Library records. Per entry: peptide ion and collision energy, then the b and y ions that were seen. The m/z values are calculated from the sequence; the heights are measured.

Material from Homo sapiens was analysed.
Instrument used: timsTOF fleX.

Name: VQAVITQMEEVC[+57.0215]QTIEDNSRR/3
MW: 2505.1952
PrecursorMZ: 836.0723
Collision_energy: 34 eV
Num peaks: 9
398.24 54 b4
511.32 27 b5
818.37 45 y13++
883.89 75 y14++
947.92 51 y15++
998.45 60 y16++
1054.99 69 y17++
1104.52 100 y18++
1140.04 68 y19++

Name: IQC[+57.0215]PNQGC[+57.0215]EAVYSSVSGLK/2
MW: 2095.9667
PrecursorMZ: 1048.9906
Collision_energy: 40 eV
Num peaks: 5
402.18 39 b3
503.32 66 y5
840.45 100 y8
1356.65 53 y13
1507.63 26 b13

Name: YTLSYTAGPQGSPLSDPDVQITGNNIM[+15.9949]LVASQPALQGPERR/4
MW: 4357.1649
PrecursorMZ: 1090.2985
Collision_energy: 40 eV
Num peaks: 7
800.38 91 b7
1034.04 45 y19++
1082.52 41 b10
1141.11 95 y21++
1205.14 91 y22++
1226.57 100 b12
1523.74 55 b15